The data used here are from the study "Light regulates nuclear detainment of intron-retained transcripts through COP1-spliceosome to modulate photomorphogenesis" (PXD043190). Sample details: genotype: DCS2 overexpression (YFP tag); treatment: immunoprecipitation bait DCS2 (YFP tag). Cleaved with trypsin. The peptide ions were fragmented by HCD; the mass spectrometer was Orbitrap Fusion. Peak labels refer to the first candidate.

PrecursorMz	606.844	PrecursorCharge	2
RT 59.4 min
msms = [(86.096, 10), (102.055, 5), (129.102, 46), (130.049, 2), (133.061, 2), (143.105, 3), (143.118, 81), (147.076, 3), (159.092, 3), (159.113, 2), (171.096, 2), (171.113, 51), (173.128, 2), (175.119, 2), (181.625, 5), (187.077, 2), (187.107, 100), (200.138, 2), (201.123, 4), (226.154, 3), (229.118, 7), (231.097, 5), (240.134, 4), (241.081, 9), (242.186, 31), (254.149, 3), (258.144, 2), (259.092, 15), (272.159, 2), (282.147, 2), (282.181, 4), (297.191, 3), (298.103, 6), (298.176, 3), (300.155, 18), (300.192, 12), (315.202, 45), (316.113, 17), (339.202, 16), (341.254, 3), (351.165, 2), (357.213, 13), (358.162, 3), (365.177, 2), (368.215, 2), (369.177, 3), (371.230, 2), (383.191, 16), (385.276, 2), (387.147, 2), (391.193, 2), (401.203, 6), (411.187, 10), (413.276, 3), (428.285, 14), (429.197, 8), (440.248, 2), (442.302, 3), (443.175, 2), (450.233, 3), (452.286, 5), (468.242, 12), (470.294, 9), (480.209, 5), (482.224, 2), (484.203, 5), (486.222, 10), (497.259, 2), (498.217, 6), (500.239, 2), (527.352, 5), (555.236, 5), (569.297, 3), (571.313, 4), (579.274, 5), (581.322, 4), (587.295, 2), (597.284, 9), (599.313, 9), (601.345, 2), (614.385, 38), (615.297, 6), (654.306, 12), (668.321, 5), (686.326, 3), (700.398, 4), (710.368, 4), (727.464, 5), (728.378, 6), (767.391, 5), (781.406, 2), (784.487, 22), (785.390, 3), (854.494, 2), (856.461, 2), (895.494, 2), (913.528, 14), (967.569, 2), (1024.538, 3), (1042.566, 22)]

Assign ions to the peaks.
86.10 -> imm(L/I) | 102.06 -> imm(E) | 143.12 -> a2+ | 171.11 -> b2+ | 173.13 -> internal IS-CO | 187.11 -> y2+ | 201.12 -> internal IS | 226.15 -> internal KP | 229.12 -> internal VE | 231.10 -> internal EE-CO | 240.13 -> internal GIS-H2O | 241.08 -> internal EE-H2O | 242.19 -> internal IK | 258.14 -> internal GIS | 259.09 -> internal EE | 272.16 -> a3+ | 282.15 -> b3-H2O+ | 282.18 -> internal ISV-H2O | 297.19 -> y3-H2O+ | 298.10 -> internal EEG-H2O | 298.18 -> y3-NH3+ | 300.16 -> b3+ | 300.19 -> internal ISV | 315.20 -> y3+ | 316.11 -> internal EEG | 341.25 -> internal VIK | 357.21 -> internal GISV | 358.16 -> internal VEE | 401.20 -> a4+ | 411.19 -> b4-H2O+ | 413.28 -> internal ISVI | 428.29 -> y4+ | 429.20 -> b4+ | 486.22 -> b5+ | 527.35 -> y5+ | 614.39 -> y6+ | 668.32 -> b7-H2O+ | 686.33 -> b7+ | 727.46 -> y7+ | 767.39 -> b8-H2O+ | 784.49 -> y8+ | 785.39 -> b8+ | 913.53 -> y9+ | 1042.57 -> y10+

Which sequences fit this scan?
  AVEEGISVIKPA (0.99)

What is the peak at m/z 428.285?
It is y4+ at m/z 428.285: the last 4 residues (IKPA), charge 1+.

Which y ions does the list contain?
y2, y3, y4, y5, y6, y7, y8, y9 and y10.